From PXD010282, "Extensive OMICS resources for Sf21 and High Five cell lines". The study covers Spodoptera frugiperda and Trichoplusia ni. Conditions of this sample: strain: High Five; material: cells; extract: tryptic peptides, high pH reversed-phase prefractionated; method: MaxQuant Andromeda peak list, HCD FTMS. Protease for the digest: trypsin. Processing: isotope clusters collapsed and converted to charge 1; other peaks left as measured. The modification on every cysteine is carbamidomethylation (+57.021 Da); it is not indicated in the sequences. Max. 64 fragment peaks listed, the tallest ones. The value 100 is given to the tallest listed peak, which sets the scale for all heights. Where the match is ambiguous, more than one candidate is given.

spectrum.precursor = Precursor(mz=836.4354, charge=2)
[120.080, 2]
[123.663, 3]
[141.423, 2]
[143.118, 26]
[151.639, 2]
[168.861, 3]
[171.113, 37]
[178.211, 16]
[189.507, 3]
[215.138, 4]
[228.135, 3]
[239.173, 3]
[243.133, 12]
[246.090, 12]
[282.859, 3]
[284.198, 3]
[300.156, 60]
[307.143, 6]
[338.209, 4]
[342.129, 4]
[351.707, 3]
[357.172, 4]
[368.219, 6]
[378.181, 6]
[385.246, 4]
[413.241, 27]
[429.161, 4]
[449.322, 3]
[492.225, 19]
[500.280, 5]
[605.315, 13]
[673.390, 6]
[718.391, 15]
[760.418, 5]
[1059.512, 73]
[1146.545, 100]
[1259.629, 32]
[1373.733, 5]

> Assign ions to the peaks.
307.14 [y2], 378.18 [y3], 492.23 [y4], 605.32 [y5], 718.39 [y6], 1059.51 [y9], 1146.55 [y10], 1259.63 [y11], 171.11 [b2], 300.16 [b3], 413.24 [b4], 143.12 [a2], 385.25 [a4], 215.14 [int. LE-CO], 228.14 [int. LN], 243.13 [int. LE], 342.13 [int. PED], 429.16 [int. SPED]

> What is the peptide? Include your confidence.
GLELISPEDLLNACK
Match confidence: firm

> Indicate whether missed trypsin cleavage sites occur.
No, none.

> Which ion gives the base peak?
Peak m/z 1146.545 -> y10: the last 10 residues (SPEDLLNACK), charge 1+.

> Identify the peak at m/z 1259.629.
The identity of the m/z 1259.629 peak is y11: the last 11 residues (ISPEDLLNACK), charge 1+.

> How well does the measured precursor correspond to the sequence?
The calculated m/z equals 836.4347; accordingly, the error equals +0.8 ppm.